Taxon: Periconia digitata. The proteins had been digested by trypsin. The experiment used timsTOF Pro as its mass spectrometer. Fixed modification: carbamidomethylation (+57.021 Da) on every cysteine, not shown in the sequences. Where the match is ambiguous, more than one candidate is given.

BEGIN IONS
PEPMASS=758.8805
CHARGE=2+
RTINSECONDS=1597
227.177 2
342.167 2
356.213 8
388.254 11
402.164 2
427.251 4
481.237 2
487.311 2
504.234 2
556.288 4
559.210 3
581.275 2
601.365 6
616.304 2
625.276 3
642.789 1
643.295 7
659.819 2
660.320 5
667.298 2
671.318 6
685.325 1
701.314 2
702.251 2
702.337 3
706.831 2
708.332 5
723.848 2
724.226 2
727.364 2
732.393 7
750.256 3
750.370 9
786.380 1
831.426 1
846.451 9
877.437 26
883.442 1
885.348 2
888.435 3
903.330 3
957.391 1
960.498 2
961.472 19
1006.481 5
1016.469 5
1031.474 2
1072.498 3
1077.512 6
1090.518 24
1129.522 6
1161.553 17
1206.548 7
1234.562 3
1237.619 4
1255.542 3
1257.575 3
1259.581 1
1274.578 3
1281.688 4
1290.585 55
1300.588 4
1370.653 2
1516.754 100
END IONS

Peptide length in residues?
Residues: 13.

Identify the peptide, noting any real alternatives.
LIEAEDNMNVQLK (prob. 0.99)

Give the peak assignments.
227.177: b2, 356.213: b3, 388.254: y3, 427.251: b4, 481.237: y8++, 487.311: y4, 556.288: b5, 581.275: y10++, 601.365: y5, 671.318: b6, 702.337: y12++, 732.393: y6, 750.370: precursor-NH3++, 846.451: y7, 961.472: y8, 1072.498: y9-H2O, 1090.518: y9, 1129.522: b10, 1161.553: y10, 1257.575: b11, 1290.585: y11, 1370.653: b12, 1516.754: precursor

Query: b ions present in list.
b2, b3, b4, b5, b6, b10, b11 and b12.